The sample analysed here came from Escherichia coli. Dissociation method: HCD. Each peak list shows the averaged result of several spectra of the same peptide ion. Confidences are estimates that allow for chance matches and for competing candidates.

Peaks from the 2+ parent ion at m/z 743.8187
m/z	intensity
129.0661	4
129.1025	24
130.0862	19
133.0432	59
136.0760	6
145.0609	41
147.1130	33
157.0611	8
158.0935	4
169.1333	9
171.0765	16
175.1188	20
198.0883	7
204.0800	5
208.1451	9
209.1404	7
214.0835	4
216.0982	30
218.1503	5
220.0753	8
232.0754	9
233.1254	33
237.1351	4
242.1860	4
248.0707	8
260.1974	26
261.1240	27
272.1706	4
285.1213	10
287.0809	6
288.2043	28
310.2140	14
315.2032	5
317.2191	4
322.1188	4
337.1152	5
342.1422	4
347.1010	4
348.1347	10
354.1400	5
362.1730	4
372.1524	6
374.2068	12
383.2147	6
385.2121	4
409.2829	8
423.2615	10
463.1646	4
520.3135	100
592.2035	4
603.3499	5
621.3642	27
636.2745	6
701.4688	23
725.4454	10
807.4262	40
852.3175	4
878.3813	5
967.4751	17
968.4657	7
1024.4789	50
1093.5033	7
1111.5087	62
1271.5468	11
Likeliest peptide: SGAC(cam)SGC(cam)GETPYIK (confidence 0.99)
Modified residues: carbamidomethylation on C4 and carbamidomethylation on C7
Formula: C60H95N17O23S2
Calculated mass: 1485.6228 Da
Matched intensity: 71%
Protein: Probable pyruvate-flavodoxin oxidoreductase (ydbK, P52647)
Stretches of unproven order: S1-G2, G6-C7, G8-E9
Peak labels: 129.0661: int(GA) | 129.1025: y(1)-H2O | 130.0862: y(1)-NH3 | 133.0432: immonium C(cam) | 136.0760: immonium Y | 145.0609: b(2) | 147.1130: y(1) | 198.0883: b(3)-H2O | 204.0800: int(AC(cam)-CO) | 216.0982: b(3) | 220.0753: int(C(cam)S-CO) | 232.0754: int(AC(cam)) | 233.1254: int(PY-CO) | 242.1860: y(2)-H2O | 248.0707: int(C(cam)S) | 260.1974: y(2) | 261.1240: int(PY) | 347.1010: int(C(cam)GE) | 362.1730: int(TPY) | 374.2068: int(PYI) | 423.2615: y(3) | 463.1646: b(5) | 520.3135: y(4) | 603.3499: y(5)-H2O | 621.3642: y(5) | 636.2745: y(11)^2+ | 807.4262: y(7) | 1024.4789: y(9) | 1093.5033: y(10)-H2O | 1111.5087: y(10) | 1271.5468: y(11)